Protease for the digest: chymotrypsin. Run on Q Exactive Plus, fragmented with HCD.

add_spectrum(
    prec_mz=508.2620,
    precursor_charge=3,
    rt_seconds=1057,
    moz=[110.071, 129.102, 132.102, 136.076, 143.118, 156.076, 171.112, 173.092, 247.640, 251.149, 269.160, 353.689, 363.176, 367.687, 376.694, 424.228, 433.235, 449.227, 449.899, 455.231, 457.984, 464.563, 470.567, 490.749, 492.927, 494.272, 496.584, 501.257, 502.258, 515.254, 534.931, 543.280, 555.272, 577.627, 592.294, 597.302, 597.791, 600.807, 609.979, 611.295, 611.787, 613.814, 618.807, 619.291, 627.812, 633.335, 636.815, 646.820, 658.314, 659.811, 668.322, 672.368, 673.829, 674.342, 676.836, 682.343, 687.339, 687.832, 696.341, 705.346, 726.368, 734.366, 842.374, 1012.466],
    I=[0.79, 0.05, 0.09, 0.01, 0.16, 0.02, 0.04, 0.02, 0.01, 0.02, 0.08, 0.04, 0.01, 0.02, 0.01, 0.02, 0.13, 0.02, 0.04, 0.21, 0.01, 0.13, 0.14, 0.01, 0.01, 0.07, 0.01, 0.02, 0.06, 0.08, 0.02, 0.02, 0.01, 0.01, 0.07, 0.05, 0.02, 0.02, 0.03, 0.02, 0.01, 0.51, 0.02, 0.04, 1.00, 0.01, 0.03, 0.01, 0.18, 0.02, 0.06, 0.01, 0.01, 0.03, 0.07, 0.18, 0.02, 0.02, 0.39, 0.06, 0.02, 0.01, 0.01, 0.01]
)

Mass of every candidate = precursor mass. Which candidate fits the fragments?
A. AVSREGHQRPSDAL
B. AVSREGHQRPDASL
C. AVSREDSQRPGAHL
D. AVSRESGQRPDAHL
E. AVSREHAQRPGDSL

Option: C; peptide: AVSREDSQRPGAHL. The number of matched b and y ions is 9 for A, 9 for B, 15 for C, 13 for D and 8 for E.

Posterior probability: 99%
Annotated peaks:
- 110.07: imm H
- 132.10: y1
- 143.12: a2
- 171.11: b2
- 247.64: y5++
- 251.15: y2-H2O
- 269.16: y2
- 363.18: internal-PGAH
- 424.23: y8-H2O++
- 433.24: y8++
- 490.75: y9++
- 494.27: y5
- 502.26: precursor-H2O+++
- 515.25: b9++
- 555.27: y10++
- 592.29: b11++
- 618.81: b12-H2O++
- 627.81: b12++
- 658.31: b6
- 668.32: y12-NH3++
- 676.84: y12++
- 687.34: b13-H2O++
- 687.83: b13-NH3++
- 696.34: b13++
- 726.37: y13++